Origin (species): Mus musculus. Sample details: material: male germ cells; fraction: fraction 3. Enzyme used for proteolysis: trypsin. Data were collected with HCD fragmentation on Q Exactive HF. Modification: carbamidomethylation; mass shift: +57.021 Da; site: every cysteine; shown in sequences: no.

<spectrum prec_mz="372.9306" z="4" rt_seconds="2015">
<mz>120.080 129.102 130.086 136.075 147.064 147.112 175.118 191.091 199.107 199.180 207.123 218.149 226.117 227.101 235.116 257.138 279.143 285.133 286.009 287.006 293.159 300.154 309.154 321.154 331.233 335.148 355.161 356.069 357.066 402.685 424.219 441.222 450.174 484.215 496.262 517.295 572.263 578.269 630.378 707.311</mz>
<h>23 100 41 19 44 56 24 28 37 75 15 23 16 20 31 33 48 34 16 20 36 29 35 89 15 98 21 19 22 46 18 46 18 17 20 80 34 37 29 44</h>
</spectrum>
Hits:
1. HFVGMLPEKDCR (99%)
Mods: only the fixed ones
Formula: C64H101N19O18S2
Cleavages seen: 9 of 11
Source protein: Destrin (Dstn, Q9R0P5)
Observed mass: 1487.693 Da
Order not fixed by the main ion series: H1-F2, V3-G4
Peak assignments: 120.080 = imm F, 175.118 = y1, 257.138 = a2, 285.133 = b2, 335.148 = y2, 402.685 = y6(2+), 441.222 = b4, 450.174 = y3, 572.263 = b5, 578.269 = y4, 707.311 = y5